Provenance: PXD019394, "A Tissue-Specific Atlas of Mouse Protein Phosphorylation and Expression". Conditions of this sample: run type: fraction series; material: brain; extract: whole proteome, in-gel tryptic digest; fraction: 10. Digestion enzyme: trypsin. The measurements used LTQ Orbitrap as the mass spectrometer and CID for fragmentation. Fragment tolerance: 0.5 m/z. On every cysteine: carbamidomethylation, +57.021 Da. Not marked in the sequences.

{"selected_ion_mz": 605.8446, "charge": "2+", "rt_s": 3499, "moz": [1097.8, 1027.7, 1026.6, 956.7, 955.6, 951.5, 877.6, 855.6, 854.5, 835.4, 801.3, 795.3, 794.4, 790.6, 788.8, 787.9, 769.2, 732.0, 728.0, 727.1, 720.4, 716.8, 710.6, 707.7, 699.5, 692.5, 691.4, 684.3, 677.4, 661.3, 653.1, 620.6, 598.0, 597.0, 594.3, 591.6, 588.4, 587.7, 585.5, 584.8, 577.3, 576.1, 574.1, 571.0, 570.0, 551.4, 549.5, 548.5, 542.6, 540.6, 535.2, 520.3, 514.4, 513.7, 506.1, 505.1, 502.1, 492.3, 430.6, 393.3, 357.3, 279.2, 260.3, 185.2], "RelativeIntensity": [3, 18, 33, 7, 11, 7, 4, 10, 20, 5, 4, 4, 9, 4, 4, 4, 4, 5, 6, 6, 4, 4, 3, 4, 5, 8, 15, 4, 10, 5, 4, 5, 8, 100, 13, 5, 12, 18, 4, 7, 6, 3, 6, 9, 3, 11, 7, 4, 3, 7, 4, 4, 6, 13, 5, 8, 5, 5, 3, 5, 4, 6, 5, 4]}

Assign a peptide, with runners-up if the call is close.
- IAATYNFAVLK, probability 99%

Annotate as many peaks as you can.
| m/z | ion |
|---|---|
| 260.3 | y2 |
| 691.4 | y6 |
| 854.5 | y7 |
| 955.6 | y8 |
| 1026.6 | y9 |
| 513.7 | y9^2+ |
| 185.2 | b2 |
| 357.3 | b4 |
| 520.3 | b5 |
| 951.5 | b9 |
| 505.1 | y9-H2O^2+ |
| 835.4 | b8-NH3 |
| 492.3 | a5 |
| 597.0 | p-H2O^2+ |
| 692.5 | y6 iso1 |
| 855.6 | y7 iso1 |
| 956.7 | y8 iso1 |
| 1027.7 | y9 iso1 |

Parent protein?
Myelin proteolipid protein (Plp1, P60202), residues 259 to 269.

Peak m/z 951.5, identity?
m/z 951.5, ion b9, the first 9 residues (IAATYNFAV), charge 1+.

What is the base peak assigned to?
The annotation at m/z 597.0 is p-H2O^2+, which stands for the whole peptide after loss of water.